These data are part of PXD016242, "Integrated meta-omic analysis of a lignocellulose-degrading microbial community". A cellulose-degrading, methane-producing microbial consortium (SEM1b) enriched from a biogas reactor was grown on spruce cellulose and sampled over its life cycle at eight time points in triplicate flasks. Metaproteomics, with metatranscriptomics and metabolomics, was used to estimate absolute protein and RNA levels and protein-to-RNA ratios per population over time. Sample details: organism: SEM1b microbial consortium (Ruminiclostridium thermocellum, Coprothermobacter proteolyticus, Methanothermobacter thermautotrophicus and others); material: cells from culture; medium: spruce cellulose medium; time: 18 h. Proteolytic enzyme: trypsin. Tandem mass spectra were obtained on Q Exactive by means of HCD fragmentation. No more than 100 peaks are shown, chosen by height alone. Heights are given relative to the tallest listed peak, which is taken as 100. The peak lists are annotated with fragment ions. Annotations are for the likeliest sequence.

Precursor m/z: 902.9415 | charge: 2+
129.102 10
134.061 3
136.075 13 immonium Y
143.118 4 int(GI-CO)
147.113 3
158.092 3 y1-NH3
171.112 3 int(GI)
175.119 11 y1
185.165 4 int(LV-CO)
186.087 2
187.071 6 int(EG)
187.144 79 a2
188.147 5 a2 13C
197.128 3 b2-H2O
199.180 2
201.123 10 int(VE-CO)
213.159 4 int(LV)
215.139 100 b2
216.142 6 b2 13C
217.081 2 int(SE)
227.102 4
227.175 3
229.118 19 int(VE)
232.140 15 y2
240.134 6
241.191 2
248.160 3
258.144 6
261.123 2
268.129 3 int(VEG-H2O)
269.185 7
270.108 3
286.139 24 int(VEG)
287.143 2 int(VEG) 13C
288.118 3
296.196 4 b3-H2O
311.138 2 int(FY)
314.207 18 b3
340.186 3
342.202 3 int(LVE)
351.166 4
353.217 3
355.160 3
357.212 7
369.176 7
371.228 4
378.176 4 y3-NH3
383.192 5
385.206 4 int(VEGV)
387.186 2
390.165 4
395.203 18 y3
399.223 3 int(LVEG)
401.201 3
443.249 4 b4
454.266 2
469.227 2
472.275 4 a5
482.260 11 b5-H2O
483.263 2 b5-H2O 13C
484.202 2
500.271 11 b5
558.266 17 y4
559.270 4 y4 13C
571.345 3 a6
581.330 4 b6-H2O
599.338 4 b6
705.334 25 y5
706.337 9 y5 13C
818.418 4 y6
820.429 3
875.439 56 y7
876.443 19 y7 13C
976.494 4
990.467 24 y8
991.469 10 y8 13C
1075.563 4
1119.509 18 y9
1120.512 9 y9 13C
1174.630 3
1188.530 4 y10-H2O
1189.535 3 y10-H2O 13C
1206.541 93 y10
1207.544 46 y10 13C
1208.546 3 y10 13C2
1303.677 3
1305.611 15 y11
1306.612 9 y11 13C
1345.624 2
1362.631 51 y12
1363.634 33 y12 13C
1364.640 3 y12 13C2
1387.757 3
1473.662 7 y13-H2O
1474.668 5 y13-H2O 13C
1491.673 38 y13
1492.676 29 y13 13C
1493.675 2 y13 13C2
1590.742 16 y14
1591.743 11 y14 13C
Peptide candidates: {"TLVEGVSEDGIFYYGR": "99%"}
Modified residues: none
Molecular formula: C82H121N19O27
Share of listed intensity explained: 88%
Cleavages seen: 14 of 15
Organism: Acetivibrio thermocellus